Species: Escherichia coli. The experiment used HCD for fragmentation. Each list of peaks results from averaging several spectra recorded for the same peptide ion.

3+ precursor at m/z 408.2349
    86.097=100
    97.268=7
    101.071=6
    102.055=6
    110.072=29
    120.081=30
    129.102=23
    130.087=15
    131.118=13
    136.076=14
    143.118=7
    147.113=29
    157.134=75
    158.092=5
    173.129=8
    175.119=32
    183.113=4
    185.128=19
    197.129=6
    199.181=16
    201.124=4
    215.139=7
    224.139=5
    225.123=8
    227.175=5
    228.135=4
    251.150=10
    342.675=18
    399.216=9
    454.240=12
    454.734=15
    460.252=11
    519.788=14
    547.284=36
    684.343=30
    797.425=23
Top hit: ALLQLHSGIDR
Conf.: 99%
Formula: C53H91N17O16 | Backbone bonds with an ion: 6 of 10 | Protein: Sensor protein QseC (qseC, P40719) | Residues: 275-285 | Taxon: Escherichia coli
Interpreted peaks:
- 86.097: immonium L/I
- 101.071: immonium Q
- 110.072: immonium H
- 157.134: a2
- 158.092: y1-NH3
- 175.119: y1
- 185.128: b2
- 199.181: internal-LL-CO
- 227.175: internal-LL
- 251.150: internal-LH
- 342.675: y6^2
- 399.216: y7^2
- 454.240: y8-H2O^2
- 454.734: y8-NH3^2
- 460.252: y4
- 519.788: y9^2
- 547.284: y5
- 684.343: y6
- 797.425: y7